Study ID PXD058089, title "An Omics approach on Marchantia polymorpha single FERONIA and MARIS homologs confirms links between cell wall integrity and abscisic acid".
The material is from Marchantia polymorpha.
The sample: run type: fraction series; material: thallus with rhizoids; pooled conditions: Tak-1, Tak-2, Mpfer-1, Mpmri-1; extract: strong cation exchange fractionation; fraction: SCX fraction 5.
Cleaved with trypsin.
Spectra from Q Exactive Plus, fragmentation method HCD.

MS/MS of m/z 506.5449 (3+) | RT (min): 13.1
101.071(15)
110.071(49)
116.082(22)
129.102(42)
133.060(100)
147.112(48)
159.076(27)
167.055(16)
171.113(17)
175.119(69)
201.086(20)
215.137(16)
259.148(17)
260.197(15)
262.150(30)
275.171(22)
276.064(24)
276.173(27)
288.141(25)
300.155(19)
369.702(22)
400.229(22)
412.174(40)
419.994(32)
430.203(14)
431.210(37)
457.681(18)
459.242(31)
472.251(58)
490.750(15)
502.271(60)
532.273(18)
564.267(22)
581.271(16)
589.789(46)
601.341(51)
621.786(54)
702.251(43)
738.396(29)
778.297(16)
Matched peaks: 101.071 [imm(Q)], 110.071 [imm(H)], 175.119 [y1], 276.064 [b2], 369.702 [y6²⁺], 490.750 [y8²⁺], 502.271 [y4], 532.273 [y9-CH4SO²⁺], 564.267 [y9²⁺], 589.789 [y10-CH4SO²⁺], 601.341 [y5], 621.786 [y10²⁺], 738.396 [y6]
Peptide candidates:
- DC[+57.0215]DM[+15.9949]NQHVNNVR	99%
Formula: C57H92N22O23S2
Explained intensity: 37%
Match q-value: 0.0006
Source protein: Acyl-[acyl-carrier-protein] hydrolase (AXG93_4284s1070, A0A176VS64)
Position in protein: 264-275
Neutral mass: 1516.613 Da
Order taken from the database: D1-C2, N5-Q6, N9-V11